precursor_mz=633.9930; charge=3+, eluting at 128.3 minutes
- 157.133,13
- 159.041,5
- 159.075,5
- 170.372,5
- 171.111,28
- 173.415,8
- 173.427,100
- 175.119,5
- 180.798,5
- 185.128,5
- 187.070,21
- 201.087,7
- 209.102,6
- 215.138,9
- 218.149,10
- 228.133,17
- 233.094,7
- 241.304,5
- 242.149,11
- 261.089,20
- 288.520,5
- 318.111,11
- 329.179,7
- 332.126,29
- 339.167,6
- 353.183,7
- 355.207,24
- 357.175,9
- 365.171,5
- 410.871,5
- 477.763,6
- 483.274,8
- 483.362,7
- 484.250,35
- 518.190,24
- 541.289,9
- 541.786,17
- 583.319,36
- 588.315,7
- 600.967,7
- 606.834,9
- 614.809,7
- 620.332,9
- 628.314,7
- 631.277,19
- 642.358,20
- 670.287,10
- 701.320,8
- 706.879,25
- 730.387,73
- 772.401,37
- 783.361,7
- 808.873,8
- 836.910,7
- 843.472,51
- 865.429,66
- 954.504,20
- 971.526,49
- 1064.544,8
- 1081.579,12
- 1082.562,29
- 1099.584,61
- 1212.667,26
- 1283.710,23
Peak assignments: 218.149 (y2) | 355.207 (y3) | 484.250 (y4) | 583.319 (y5) | 730.387 (y6) | 843.472 (y7) | 971.526 (y8) | 1099.584 (y9) | 1212.667 (y10) | 606.834 (y10^2) | 1283.710 (y11) | 642.358 (y11^2) | 706.879 (y12^2) | 772.401 (y13^2) | 836.910 (y14^2) | 865.429 (y15^2) | 171.111 (b2) | 228.133 (b3) | 357.175 (b4) | 954.504 (y8-NH3) | 1081.579 (y9-H2O) | 1082.562 (y9-NH3) | 541.289 (y9-H2O^2) | 541.786 (y9-NH3^2) | 339.167 (b4-H2O) | 670.287 (b7-H2O) | 783.361 (b8-H2O) | 329.179 (a4) | 628.314 (parent-NH3^3) | 157.133 (int(AI-CO)) | 159.075 (int(GE-CO)) | 185.128 (int(AI)) | 187.070 (int(GE)) | 201.087 (int(EA)) | 209.102 (int(HA)) | 233.094 (int(EM-CO)) | 242.149 (int(IQ)) | 261.089 (int(EM)) | 318.111 (int(GEM)) | 332.126 (int(MEA))
What it could be:
1. GLGEMEAIQQLFVEHAK (confidence 99%)
Mods: none
Molecular formula: C84H134N22O26S
Theoretical neutral mass: 1898.9560 Da
Precursor error: +0.6 ppm
Intensity explained: 75%
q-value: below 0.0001
Measured neutral mass: 1898.957 Da
Order not shown by the fragments: G1-L2, A16-K17

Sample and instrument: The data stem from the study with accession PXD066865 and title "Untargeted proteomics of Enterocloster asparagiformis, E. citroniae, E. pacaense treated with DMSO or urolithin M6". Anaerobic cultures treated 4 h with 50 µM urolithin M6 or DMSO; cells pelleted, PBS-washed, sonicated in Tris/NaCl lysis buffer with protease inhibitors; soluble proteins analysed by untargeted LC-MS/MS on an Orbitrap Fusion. Sample details: material: cell lysate; treatment: vehicle (DMSO); time: 4 h. Digestion: trypsin. Analysis was carried out on Orbitrap Fusion.